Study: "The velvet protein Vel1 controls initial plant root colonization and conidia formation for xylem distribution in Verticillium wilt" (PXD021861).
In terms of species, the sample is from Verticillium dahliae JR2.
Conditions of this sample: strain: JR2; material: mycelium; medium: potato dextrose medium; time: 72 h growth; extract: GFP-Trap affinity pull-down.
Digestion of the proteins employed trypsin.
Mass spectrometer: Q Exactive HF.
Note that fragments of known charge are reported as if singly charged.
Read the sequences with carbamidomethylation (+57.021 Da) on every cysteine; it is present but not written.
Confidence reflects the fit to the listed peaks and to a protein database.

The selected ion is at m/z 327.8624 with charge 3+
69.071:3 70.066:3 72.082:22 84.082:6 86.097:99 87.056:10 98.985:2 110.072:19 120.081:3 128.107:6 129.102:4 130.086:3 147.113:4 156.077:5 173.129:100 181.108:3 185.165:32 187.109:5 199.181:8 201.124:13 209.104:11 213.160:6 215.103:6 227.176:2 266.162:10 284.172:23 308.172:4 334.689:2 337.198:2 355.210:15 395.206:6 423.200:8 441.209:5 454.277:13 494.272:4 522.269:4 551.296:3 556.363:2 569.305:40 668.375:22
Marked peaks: y1 147.113 | y2 284.172 | y3 355.210 | y4 454.277 | y5 569.305 | y6 668.375 | y6(2+) 334.689 | b2 201.124 | y1-H2O 129.102 | y1-NH3 130.086 | y2-H2O 266.162 | y3-H2O 337.198 | y5-H2O 551.296 | a2 173.129 | internal-AH-CO 181.108 | internal-IV-CO 185.165 | internal-VD-CO 187.109 | internal-LI-CO 199.181 | internal-AH 209.104 | internal-IV 213.160 | internal-VD 215.103 | internal-LI 227.176 | internal-VAH 308.172 | internal-DVAH 423.200 | imm(V) 72.082 | imm(K-NH3) 84.082 | imm(L/I) 86.097 | imm(H) 110.072
Leading candidate: SLIVDVAHK (confidence 99%)
Elemental formula: C44H76N12O13 | Calculated mass: 980.5655 Da | Mass error: -0.1 ppm | Share of listed intensity explained: 90% | Backbone bonds with an ion: 7 of 8 | From protein: NmrA-like domain-containing protein (BJF96_g10301, A0AA44W7I1) | Location: 160-168 | Protein's organism: Verticillium dahliae